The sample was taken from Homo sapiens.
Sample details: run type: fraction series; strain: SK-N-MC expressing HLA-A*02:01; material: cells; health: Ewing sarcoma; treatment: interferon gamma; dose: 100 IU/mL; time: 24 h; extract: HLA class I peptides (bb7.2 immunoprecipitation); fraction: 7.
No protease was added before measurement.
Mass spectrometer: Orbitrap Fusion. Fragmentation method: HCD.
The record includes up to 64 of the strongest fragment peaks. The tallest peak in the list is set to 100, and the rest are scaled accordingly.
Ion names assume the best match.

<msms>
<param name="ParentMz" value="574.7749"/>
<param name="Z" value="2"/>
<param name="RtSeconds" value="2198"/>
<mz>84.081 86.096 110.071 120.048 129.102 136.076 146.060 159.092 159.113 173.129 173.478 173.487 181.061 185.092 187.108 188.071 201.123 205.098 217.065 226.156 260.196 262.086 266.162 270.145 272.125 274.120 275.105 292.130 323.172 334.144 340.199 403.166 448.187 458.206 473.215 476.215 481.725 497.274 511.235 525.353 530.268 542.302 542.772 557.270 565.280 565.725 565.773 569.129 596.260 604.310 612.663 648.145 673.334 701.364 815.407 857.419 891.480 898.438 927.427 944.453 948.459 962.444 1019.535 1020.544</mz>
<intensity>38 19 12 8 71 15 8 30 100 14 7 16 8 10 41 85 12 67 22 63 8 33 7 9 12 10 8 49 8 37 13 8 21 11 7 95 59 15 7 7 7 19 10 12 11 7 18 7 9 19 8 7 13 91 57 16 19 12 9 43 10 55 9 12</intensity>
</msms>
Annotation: 84.081 is Imm-K-17 | 159.092 is Imm-W | 159.113 is a2 | 185.092 is internal PS | 187.108 is b2 | 205.098 is y1 | 226.156 is internal PK | 262.086 is internal M(+15.99)N | 270.145 is b3-64 | 272.125 is internal PSS | 274.120 is y2-18 | 292.130 is y2 | 334.144 is b3 | 340.199 is internal NPK | 448.187 is b4 | 458.206 is y4-18 | 473.215 is y8-17^2+ | 476.215 is y4 | 481.725 is y8^2+ | 497.274 is internal PKPSS | 565.773 is precursor-18^2+ | 604.310 is y5 | 673.334 is b6 | 701.364 is y6 | 815.407 is y7 | 857.419 is b8 | 898.438 is y8-64 | 927.427 is b9-17 | 944.453 is b9 | 962.444 is y8
Proposed sequence: SVM(+15.99)NPKPSSW, 0.99
Mods: oxidation on M3
Elemental formula: C50H77N13O16S
Intensity explained: 68%
Cleavages seen: 7 of 9
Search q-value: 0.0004
Protein: WW domain-containing transcription regulator protein 1 (WWTR1, Q9GZV5)
Protein's organism: Homo sapiens